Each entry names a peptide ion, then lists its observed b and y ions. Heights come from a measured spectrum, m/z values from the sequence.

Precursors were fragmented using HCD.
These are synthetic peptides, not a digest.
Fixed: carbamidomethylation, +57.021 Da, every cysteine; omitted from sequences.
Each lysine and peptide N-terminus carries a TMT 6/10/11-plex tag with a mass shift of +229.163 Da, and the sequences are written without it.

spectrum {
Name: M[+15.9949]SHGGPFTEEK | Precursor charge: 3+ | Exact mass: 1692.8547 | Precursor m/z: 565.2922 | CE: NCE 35
  301.152 22.00% = b3^2+
  329.663 29.00% = b4^2+
  358.173 93.99% = b5^2+
  376.276 62.99% = y1
  377.206 5.00% = b1
  406.700 11.00% = b6^2+
  464.238 7.00% = b2
  480.234 16.00% = b7^2+
  490.269 25.00% = y6^2+
  505.318 79.00% = y2
  601.297 16.00% = b3
  615.819 3.00% = y9^2+
  634.361 83.98% = y3
  658.318 14.00% = b4
  659.335 4.00% = y10^2+
  715.339 29.00% = b5
  735.409 100.00% = y4
  882.477 28.00% = y5
  979.530 9.00% = y6
  1093.573 4.00% = y8
}

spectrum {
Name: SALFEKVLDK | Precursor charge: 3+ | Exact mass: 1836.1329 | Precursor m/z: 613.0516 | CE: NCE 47
  317.202 43.99% = b1
  376.276 100.00% = y1
  388.239 68.99% = b2
  491.303 23.00% = y2
  501.323 50.00% = b3
  530.860 6.00% = y5^2+
  567.850 18.99% = b6^2+
  595.381 2.00% = y6^2+
  604.387 27.00% = y3
  617.384 8.00% = b7^2+
  648.392 18.01% = b4
  668.916 4.00% = y7^2+
  673.926 3.00% = b8^2+
  703.455 16.00% = y4
  725.458 2.00% = y8^2+
  731.440 10.00% = b9^2+
  760.976 3.00% = y9^2+
  777.434 22.00% = b5
  1189.756 3.00% = y6
}

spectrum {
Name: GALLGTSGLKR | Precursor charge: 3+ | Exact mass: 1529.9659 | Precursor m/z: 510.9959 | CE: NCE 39
  175.119 68.99% = y1
  266.692 3.00% = y2^2+
  287.192 21.00% = b1
  323.234 2.00% = y3^2+
  351.745 10.00% = y4^2+
  358.229 47.00% = b2
  395.261 9.00% = y5^2+
  445.785 5.00% = y6^2+
  471.313 100.00% = b3
  474.295 15.00% = y7^2+
  530.837 21.00% = y8^2+
  532.377 4.00% = y2
  584.397 36.01% = b4
  587.379 18.01% = y9^2+
  622.898 12.00% = y10^2+
  641.418 39.99% = b5
  645.461 1.00% = y3
  678.934 42.99% = b10^2+
  702.482 5.00% = y4
  742.466 10.00% = b6
  789.514 7.00% = y5
  829.498 5.00% = b7
  886.520 11.00% = b8
  890.562 5.00% = y6
  947.584 18.01% = y7
  999.604 4.00% = b9
  1060.668 10.00% = y8
  1173.752 2.00% = y9
}

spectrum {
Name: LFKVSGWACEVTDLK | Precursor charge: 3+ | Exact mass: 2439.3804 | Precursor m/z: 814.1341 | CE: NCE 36
  343.254 58.84% = b1
  376.276 100.00% = y1
  424.294 14.71% = b3^2+
  473.828 14.71% = b4^2+
  489.360 97.07% = y2
  490.323 5.88% = b2
  517.344 14.71% = b5^2+
  545.855 26.46% = b6^2+
  604.387 32.35% = y3
  638.895 44.12% = b7^2+
  674.413 38.23% = b8^2+
  705.434 64.70% = y4
  754.428 41.19% = b9^2+
  804.503 47.07% = y5
  818.950 73.54% = b10^2+
  847.581 8.83% = b3
  868.484 26.46% = b11^2+
  919.008 8.83% = b12^2+
  933.545 23.54% = y6
  946.649 5.88% = b4
  976.040 8.83% = y13^2+
  976.521 38.23% = b13^2+
  1033.063 5.88% = b14^2+
  1049.574 11.77% = y14^2+
  1090.703 8.83% = b6
  1093.576 26.46% = y7
  1164.613 26.46% = y8
  1276.782 5.88% = b7
  1347.819 8.83% = b8
  1350.693 5.88% = y9
  1407.714 8.83% = y10
  1494.746 8.83% = y11
}

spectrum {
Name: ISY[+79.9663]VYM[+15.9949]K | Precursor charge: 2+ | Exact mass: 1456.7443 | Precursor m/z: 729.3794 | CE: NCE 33
  343.254 100.00% = b1
  376.276 50.00% = y1
  430.286 23.00% = b2
  523.311 10.00% = y2
  673.316 17.00% = b3
  686.374 15.00% = y3
  772.384 25.00% = b4
  785.443 5.00% = y4
  935.448 17.00% = b5
  1028.473 4.00% = y5
  1082.483 5.00% = b6
  1115.505 18.01% = y6
}

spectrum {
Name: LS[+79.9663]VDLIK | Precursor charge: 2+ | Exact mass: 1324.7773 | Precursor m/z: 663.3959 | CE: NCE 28
  343.254 47.00% = b1
  376.276 89.01% = y1
  489.360 29.00% = y2
  510.253 33.01% = b2
  602.444 100.00% = y3
  609.321 11.00% = b3
  717.471 46.00% = y4
  724.348 38.99% = b4
  816.539 56.98% = y5
  837.432 10.00% = b5
  950.516 18.01% = b6
  983.538 8.00% = y6
}

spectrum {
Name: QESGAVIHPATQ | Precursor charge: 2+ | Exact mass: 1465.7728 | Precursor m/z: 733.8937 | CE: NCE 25
  147.076 9.00% = y1
  248.124 16.00% = y2
  358.229 4.00% = b1
  416.214 100.00% = y4
  526.290 35.01% = b8^2+
  553.273 12.00% = y5
  574.817 4.00% = b9^2+
  610.335 35.01% = b10^2+
  660.859 31.01% = b11^2+
  702.362 16.00% = b5
  801.430 26.00% = b6
  914.514 50.00% = b7
  1051.573 72.02% = b8
}

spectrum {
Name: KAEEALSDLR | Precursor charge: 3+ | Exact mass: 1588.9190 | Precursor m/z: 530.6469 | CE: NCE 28
  175.119 5.00% = y1
  288.203 100.00% = y2
  294.218 2.00% = b1^2+
  394.258 3.00% = b3^2+
  458.779 5.00% = b4^2+
  494.297 5.00% = b5^2+
  550.839 4.00% = b6^2+
  594.355 2.00% = b7^2+
  651.869 73.00% = b8^2+
  708.411 1.00% = b9^2+
}

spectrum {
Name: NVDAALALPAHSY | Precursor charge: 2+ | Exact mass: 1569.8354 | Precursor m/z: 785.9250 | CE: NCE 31
  269.113 4.00% = y2
  344.213 6.00% = b1
  406.172 60.99% = y3
  443.282 10.00% = b2
  477.209 4.00% = y4
  558.308 25.00% = b3
  574.262 93.02% = y5
  629.346 11.00% = b4
  651.872 37.99% = b11^2+
  687.346 12.00% = y6
  695.388 39.99% = b12^2+
  700.383 38.99% = b5
  758.383 10.00% = y7
  813.467 43.99% = b6
  884.504 100.00% = b7
  997.588 89.99% = b8
  1013.541 4.00% = y10
  1094.641 3.00% = b9
  1165.678 22.00% = b10
}

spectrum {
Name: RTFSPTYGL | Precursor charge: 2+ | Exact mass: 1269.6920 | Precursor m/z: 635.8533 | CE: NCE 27
  132.102 7.00% = y1
  189.123 25.00% = y2
  352.187 25.00% = y3
  361.213 9.00% = b4^2+
  386.271 5.00% = b1
  409.740 4.00% = b5^2+
  460.264 37.99% = b6^2+
  487.319 3.00% = b2
  541.795 100.00% = b7^2+
  550.287 20.00% = y5
  570.306 97.02% = b8^2+
  634.387 6.00% = b3
  721.419 15.00% = b4
  919.520 20.00% = b6
  1082.583 9.00% = b7
  1139.605 4.00% = b8
}

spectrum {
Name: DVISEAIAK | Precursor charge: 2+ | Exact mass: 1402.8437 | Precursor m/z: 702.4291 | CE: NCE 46
  345.197 100.00% = b1
  376.276 16.00% = y1
  444.266 41.99% = b2
  447.313 16.00% = y2
  557.350 20.00% = b3
  560.397 5.00% = y3
  631.434 5.00% = y4
  644.382 15.00% = b4
  760.477 1.00% = y5
  773.424 21.00% = b5
  844.461 11.00% = b6
  847.509 3.00% = y6
  957.545 1.00% = b7
}

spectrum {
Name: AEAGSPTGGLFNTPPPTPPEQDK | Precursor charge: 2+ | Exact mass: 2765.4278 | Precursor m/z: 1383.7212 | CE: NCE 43
  301.207 22.00% = b1
  376.276 64.01% = y1
  430.250 45.00% = b2
  491.303 8.00% = y2
  501.287 28.00% = b3
  558.308 29.00% = b4
  619.361 16.00% = y3
  645.341 43.99% = b5
  748.404 7.00% = y4
  843.441 11.00% = b7
  845.457 25.00% = y5
  900.462 9.00% = b8
  942.509 100.00% = y6
  957.484 35.01% = b9
  1043.557 11.00% = y7
  1070.568 17.00% = b10
  1140.610 10.00% = y8
  1217.636 9.00% = b11
  1237.663 20.00% = y9
  1331.679 11.00% = b12
  1334.715 10.00% = y10
}

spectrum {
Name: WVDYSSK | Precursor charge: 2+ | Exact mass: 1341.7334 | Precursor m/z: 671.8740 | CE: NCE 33
  376.276 23.00% = y1
  416.250 77.00% = b1
  463.308 23.00% = y2
  515.318 33.01% = b2
  550.340 28.00% = y3
  630.345 100.00% = b3
  713.403 83.98% = y4
  793.408 11.00% = b4
  828.430 34.01% = y5
  880.440 7.00% = b5
  927.498 34.01% = y6
  967.472 4.00% = b6
}

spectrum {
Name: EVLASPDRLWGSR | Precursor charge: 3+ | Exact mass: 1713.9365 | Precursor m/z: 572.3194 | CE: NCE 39
  175.119 58.98% = y1
  262.151 3.00% = y2
  319.172 22.00% = y3
  359.213 41.99% = b1
  387.722 100.00% = y6^2+
  458.281 62.99% = b2
  493.762 9.00% = y8^2+
  505.252 37.01% = y4
  537.278 8.00% = y9^2+
  549.311 24.00% = b8^2+
  571.365 73.00% = b3
  605.853 5.00% = b9^2+
  618.336 37.01% = y5
  629.339 14.00% = y11^2+
  642.402 62.99% = b4
  678.873 30.00% = y12^2+
  698.893 7.00% = b10^2+
  727.404 11.00% = b11^2+
  729.434 38.99% = b5
  770.920 18.01% = b12^2+
  774.437 5.00% = y6
  941.514 13.00% = b7
}